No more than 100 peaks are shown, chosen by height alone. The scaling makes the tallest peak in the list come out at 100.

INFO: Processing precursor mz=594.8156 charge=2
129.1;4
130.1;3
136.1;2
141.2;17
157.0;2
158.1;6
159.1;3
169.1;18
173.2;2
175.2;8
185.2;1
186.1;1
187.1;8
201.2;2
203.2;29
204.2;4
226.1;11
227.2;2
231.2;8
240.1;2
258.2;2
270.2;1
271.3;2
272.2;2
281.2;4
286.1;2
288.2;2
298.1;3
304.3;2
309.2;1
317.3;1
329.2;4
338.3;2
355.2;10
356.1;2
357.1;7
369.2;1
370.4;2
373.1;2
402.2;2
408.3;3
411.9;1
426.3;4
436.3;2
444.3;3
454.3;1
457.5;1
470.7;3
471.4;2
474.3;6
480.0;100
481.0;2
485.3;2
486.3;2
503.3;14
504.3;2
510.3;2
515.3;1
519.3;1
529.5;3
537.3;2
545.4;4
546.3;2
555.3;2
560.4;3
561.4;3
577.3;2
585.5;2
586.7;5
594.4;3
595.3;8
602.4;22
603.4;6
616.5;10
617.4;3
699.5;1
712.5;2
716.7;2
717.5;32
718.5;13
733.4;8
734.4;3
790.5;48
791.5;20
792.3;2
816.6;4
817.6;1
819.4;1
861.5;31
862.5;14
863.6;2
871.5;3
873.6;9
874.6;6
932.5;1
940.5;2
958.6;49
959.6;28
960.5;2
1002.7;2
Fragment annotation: y1 = 175.2; y3 = 402.2; y4 = 503.3; y5 = 616.5; y6 = 717.5; y7 = 816.6; y8 = 873.6; b2 = 187.1; y1-NH3 = 158.1; y4-H2O = 485.3; b2-H2O = 169.1; b3-H2O = 298.1; b4-H2O = 355.2; a5 = 444.3; a6 = 545.4; b4-H2O isotope = 356.1; y4 isotope = 504.3; y5 isotope = 617.4; y6 isotope = 718.5; y7 isotope = 817.6; y8 isotope = 874.6
Matches: {"EGEGVTITNLR": "near certain, 99%"}
Elemental formula: C49H85N15O19; Monoisotopic mass: 1187.6146 Da; Precursor mass error: +1.7 ppm; Explained intensity: 23%; Backbone bonds with an ion: 8 of 10; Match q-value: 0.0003; Measured neutral mass: 1187.617 Da; Residues whose order the peaks leave open: E1-G2, N9-L10

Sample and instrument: The proteins were cleaved with trypsin. The instrument was Orbitrap Fusion, and the fragmentation method was HCD. Fragment masses are of low resolution, good to about 0.5 m/z.